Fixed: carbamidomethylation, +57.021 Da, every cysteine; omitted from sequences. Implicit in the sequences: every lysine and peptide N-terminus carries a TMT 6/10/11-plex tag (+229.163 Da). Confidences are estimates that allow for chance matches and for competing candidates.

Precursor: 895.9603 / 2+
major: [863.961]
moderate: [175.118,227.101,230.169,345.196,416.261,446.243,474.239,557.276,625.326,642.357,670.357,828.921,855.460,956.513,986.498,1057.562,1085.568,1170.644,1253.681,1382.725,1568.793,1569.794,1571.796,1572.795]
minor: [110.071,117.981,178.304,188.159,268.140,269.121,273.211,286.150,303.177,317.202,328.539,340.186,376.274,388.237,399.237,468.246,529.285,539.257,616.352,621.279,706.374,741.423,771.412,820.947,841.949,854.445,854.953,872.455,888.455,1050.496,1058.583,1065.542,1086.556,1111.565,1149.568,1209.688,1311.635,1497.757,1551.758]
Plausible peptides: {"DEM(ox)LTTNVPEIQR": 0.99}
Modifications: oxidation on M3
Precursor error: -1.3 ppm
Share of listed intensity explained: 73%
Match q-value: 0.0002
Observed mass: 1789.906 Da
Order not shown by the fragments: P9-E10
Peak annotations: 175.118 y(1); 230.169 whole tag; 286.150 y(2)-NH3; 303.177 y(2); 317.202 a(1); 340.186 int PEI; 345.196 b(1); 399.237 y(3)-NH3; 416.261 y(3); 446.243 a(2); 468.246 int PEIQ; 474.239 b(2); 529.285 y(9)++; 557.276 b(3)-CH4SO; 621.279 b(3); 625.326 y(5)-NH3; 642.357 y(5); 670.357 b(4)-CH4SO; 741.423 y(6); 771.412 b(5)-CH4SO; 855.460 y(7); 863.961 parent-CH4SO++; 872.455 b(6)-CH4SO; 956.513 y(8); 986.498 b(7)-CH4SO; 1050.496 b(7); 1057.562 y(9); 1085.568 b(8)-CH4SO; 1149.568 b(8); 1170.644 y(10); 1253.681 y(11)-CH4SO; 1382.725 y(12)-CH4SO

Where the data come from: Species in the dataset: Homo sapiens and Mus musculus. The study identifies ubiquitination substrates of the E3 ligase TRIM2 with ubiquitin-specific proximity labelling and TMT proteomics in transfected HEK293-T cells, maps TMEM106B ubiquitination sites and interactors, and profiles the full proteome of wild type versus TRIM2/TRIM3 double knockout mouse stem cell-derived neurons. Recorded for this sample: method: TMT isobaric labelling, high pH reversed-phase fractionation, nanoLC-MS/MS DDA; fraction: fraction 7. The proteins underwent trypsin digestion. The fragments were produced by HCD.